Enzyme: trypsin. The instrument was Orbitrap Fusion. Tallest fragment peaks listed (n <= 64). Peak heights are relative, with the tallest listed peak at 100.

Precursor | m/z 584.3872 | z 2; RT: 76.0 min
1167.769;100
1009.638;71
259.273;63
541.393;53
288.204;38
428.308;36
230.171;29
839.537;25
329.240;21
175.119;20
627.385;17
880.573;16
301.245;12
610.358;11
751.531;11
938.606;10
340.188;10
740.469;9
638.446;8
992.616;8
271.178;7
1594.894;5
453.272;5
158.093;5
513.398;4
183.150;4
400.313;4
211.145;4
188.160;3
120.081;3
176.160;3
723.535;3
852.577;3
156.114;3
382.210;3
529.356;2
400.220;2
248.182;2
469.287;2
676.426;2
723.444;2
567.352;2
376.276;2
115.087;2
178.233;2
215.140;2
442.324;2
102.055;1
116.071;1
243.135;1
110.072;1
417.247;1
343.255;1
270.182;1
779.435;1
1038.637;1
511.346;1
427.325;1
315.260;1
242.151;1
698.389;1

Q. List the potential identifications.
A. (+229.16)-VVIPIELR - confident, 99%

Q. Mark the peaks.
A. Imm-E = 102.055, y1-NH3 = 158.093, y1 = 175.119, IP-CO internal = 183.150, IP internal = 211.145, IE-CO internal = 215.140, whole tag = 230.171, IE internal = 243.135, y2-NH3 = 271.178, y2 = 288.204, a1 = 301.245, b1 = 329.240, PIE internal = 340.188, y3-NH3 = 400.220, a2 = 400.313, y3 = 417.247, b2 = 428.308, IPIE internal = 453.272, a3 = 513.398, b3 = 541.393, y5-NH3 = 610.358, y5 = 627.385, b4 = 638.446, y6-NH3 = 723.444, a5 = 723.535, y6 = 740.469, b5 = 751.531, y7 = 839.537, a6 = 852.577, b6 = 880.573, prec = 1167.769

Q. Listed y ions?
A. y1, y2, y3, y5, y6 and y7.

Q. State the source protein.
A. Transition state regulatory protein AbrB (abrB, P08874), residues 18 to 25.

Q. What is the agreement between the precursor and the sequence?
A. The expected m/z is 584.3868, making the error +0.7 ppm.

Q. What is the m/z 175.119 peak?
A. m/z 175.119 is labelled y1, which refers to the last residue (R), charge 1+.